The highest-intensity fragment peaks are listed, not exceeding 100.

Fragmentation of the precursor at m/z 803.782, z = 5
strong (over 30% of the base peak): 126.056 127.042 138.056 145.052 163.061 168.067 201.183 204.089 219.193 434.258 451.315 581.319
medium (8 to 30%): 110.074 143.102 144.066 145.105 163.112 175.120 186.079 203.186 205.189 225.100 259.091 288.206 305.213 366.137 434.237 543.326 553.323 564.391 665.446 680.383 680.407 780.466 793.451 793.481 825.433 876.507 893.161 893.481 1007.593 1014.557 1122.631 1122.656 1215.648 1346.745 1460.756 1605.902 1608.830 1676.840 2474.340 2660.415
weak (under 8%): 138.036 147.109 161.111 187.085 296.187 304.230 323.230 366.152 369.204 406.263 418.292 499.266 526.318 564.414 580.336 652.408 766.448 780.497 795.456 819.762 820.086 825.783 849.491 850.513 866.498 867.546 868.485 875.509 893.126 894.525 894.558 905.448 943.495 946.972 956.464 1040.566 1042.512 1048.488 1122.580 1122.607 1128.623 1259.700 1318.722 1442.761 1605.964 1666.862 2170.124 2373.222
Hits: {"(+304.21)-EFVLTLDHSN(+1540.53)FSDTIK(+304.21)": "90%"}
Molecular formula: C156[13C]14H272N28[15N]2O79; Share of listed intensity explained: 51%; Cleavages seen: 13 of 15; Order taken from the database: F11-S12, T14-I15
Annotated peaks: y1 = 451.315, y3 = 665.446, y4 = 780.466, y7 = 1128.623, y8 = 1215.648, b1 = 434.258, b2 = 581.319, b3 = 680.383, b4 = 793.481, b5 = 894.525, b6 = 1007.593, b7 = 1122.631, b8 = 1259.700, b9 = 1346.745, b10 = 1460.756, b13(2+) = 905.448, y5-18 = 849.491, b5-18 = 876.507, b10-18 = 1442.761, b12-18 = 1676.840, b14-18(2+) = 946.972, a1 = 406.263, a2 = 553.323, a3 = 652.408, a9 = 1318.722, HexNAc fragment oxonium = 138.056, HexNAc fragment oxonium = 144.066, HexNAc-2H2O oxonium = 168.067, HexNAc-H2O oxonium = 186.079, HexNAc oxonium = 204.089, HexHexNAc oxonium = 366.137, Y1(3+) = 893.161, Y0 = 2474.340, internal HS = 225.100, immonium H = 110.074, intact tag = 305.213, HexNAc-H2O oxonium 13C = 187.085

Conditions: The biological source of the sample is Arachis hypogaea. Sample details: run type: fraction series; material: shell; extract: high-pH reversed-phase peptide fraction; itraq channels: mixed treatment conditions. Proteolytic enzyme: trypsin. The instrument was TripleTOF 5600.